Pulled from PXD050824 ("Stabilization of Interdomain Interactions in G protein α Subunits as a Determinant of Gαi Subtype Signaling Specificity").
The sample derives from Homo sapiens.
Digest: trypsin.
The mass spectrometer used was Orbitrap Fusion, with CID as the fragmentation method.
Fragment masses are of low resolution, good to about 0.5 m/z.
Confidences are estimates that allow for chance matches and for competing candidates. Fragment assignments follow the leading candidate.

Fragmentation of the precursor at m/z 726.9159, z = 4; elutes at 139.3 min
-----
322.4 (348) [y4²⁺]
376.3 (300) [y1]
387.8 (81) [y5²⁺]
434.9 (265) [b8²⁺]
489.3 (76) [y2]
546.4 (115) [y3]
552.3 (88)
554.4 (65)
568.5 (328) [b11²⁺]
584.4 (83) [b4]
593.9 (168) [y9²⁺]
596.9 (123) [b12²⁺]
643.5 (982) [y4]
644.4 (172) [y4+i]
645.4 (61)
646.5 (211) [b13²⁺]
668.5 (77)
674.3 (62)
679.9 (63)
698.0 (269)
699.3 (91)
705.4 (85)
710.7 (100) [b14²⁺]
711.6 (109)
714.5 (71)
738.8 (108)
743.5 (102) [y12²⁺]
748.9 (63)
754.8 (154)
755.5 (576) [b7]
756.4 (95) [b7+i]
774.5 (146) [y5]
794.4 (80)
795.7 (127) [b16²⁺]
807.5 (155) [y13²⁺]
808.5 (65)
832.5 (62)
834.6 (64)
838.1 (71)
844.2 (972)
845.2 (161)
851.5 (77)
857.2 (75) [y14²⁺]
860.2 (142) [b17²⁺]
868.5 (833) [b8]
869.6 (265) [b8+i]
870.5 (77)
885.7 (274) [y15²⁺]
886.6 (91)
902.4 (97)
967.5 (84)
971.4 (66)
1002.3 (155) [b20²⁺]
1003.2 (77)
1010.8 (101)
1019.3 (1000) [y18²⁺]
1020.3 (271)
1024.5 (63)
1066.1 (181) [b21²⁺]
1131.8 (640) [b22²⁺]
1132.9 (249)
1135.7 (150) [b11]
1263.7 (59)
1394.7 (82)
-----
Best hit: [TMT6plex]-GPTVGGGLPGIGVQGLEGNLQMPGIK[TMT6plex] (prob. 99%)
Theoretical neutral mass: 2903.6308 Da
Precursor mass error: +1.3 ppm
Intensity explained: 66%
Cleavages seen: 15 of 25
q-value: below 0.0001
Neutral mass: 2903.634 Da